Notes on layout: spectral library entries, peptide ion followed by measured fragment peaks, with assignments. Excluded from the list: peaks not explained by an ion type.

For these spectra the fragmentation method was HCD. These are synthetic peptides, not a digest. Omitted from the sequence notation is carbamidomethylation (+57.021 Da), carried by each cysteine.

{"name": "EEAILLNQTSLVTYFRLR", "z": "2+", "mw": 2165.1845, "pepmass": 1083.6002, "Mz": [1706.9526, 1610.8828, 1593.8759, 1497.7960, 1480.7905, 1383.7750, 1366.7439, 1255.7236, 1238.6941, 1154.6660, 1137.6328, 1075.0913, 1074.5941, 1050.6085, 954.5571, 937.5277, 919.0339, 862.4955, 855.4826, 838.4565, 805.9515, 754.4327, 749.4067, 737.4035, 683.8656, 577.8342, 574.3483, 556.2950, 538.2831, 528.3052, 443.2128, 425.2033, 415.2188, 341.2187, 330.1293, 314.1714, 312.1190, 298.2116, 288.2035, 259.0927, 243.1100, 241.0820, 231.0972, 227.1755, 201.0861, 199.1805, 185.1280, 175.1190, 157.1335, 120.0808, 112.0872], "rel": [9, 8, 14, 10, 24, 6, 12, 9, 19, 6, 16, 25, 15, 6, 16, 13, 5, 8, 7, 14, 8, 5, 7, 7, 3, 4, 6, 14, 5, 8, 37, 19, 18, 4, 100, 10, 46, 11, 8, 43, 6, 16, 13, 11, 4, 9, 7, 32, 10, 3, 3], "annotation": ["y14-17", "y13", "y13-17", "y12", "y12-17", "y11", "y11-17", "y10", "y10-17", "y9", "y9-17", "precursor-17^2+", "precursor-18^2+", "y8-17", "y7", "y7-17", "y15^2+", "y14^2+", "y6", "y6-17", "y13^2+", "y5", "y12^2+", "y5-17", "y11-17^2+", "y9^2+", "y4-17", "b5", "b5-18", "a5", "b4", "b4-18", "a4", "internal LLN", "b3", "internal EAI", "b3-18", "internal AIL", "y2", "b2", "internal NQ", "b2-18", "a2", "internal IL", "internal EA", "internal IL-28", "internal AI", "y1", "internal AI-28", "F immonium", "R-17 immonium"]}
Confidence: 99%

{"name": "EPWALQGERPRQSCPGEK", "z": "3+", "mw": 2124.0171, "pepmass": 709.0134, "Mz": [1058.5132, 1041.4678, 998.4921, 989.9690, 981.4500, 980.9650, 949.9711, 941.4562, 940.9642, 925.4393, 916.4371, 911.4418, 856.9296, 848.4245, 847.9188, 839.4056, 821.4089, 812.8970, 812.4019, 765.3633, 764.8713, 756.3502, 755.8597, 703.0120, 700.8270, 692.3238, 691.8221, 666.0032, 607.8047, 466.2071, 430.2290, 412.2188, 395.1713, 355.1744, 333.1772, 276.1565, 258.1453, 258.1230, 230.1287, 227.1026, 209.0914, 199.1070, 159.0915, 155.0811, 147.1131, 133.0428, 130.0863, 129.1023, 102.0547], "rel": [11, 5, 6, 9, 8, 16, 41, 14, 8, 7, 14, 6, 63, 25, 10, 16, 37, 19, 14, 15, 28, 15, 9, 9, 26, 13, 6, 8, 7, 34, 29, 9, 93, 7, 10, 5, 12, 12, 11, 7, 27, 22, 100, 11, 37, 8, 39, 64, 9], "annotation": ["y9", "y9-17", "y17^2+", "b17^2+", "b17-17^2+", "b17-18^2+", "y16^2+", "y16-17^2+", "y16-18^2+", "b16^2+", "b16-18^2+", "b8", "y15^2+", "y15-17^2+", "y15-18^2+", "b14-18^2+", "y14^2+", "y14-17^2+", "y14-18^2+", "b7-17", "y13^2+", "y13-17^2+", "y13-18^2+", "precursor-18^3+", "y12^2+", "y12-17^2+", "y12-18^2+", "y17^3+", "y10^2+", "b4-18", "y4", "y4-18", "b3-18", "internal PWA", "y3", "y2", "y2-18", "internal WA", "internal WA-28", "b2", "b2-18", "a2", "W immonium", "internal PG", "y1", "C(cam) immonium", "y1-17", "y1-18", "a1"]}
Confidence: 99%